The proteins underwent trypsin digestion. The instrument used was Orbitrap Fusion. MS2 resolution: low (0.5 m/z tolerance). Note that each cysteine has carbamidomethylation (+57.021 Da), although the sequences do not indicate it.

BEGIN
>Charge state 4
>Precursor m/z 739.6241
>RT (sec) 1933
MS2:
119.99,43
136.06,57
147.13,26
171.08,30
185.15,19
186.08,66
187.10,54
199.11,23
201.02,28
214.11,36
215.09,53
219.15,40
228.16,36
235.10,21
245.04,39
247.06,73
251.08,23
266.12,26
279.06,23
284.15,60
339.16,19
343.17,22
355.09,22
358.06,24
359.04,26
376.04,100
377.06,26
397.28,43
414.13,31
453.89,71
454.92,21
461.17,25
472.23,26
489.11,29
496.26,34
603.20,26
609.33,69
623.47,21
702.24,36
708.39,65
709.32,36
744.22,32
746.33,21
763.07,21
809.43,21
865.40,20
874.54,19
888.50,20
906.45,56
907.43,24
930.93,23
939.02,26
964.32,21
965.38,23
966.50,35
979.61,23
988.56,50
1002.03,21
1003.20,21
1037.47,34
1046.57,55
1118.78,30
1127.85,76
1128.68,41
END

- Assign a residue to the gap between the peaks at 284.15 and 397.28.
  Observed 113.13, residue mass 113.08, matched to leucine or isoleucine (L/I).

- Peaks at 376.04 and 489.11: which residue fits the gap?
  The gap equals 113.07 and corresponds to leucine or isoleucine (L/I), which has a residue mass of 113.08.

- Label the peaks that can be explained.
  b3 376.04
y19 2+ 1127.85
b2 247.06
y8 2+ 453.89
y5 609.33
y6 708.39
y2 284.15
immonium Y 136.06
y8 906.45
y17 2+ 988.56
y3 397.28
immonium F 119.99
a2 219.15
b6 702.24
y6 13C 709.32
y4 496.26
y13 2+ 744.22
b4 489.11
y1 147.13
b3 13C 377.06
y2-H2O 266.12
y16 2+ 939.02
b5 603.20
a4 461.17
b3-H2O 358.06
y8 13C 907.43
y3 2+ 199.11
y17-H2O 2+ 979.61
y7 809.43
b7 or y15-H2O 2+ 865.40
y8-H2O 888.50
y15 2+ 874.54

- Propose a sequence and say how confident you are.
  MDELNVYDVEFLHGCLNPTVIVIHK (99%)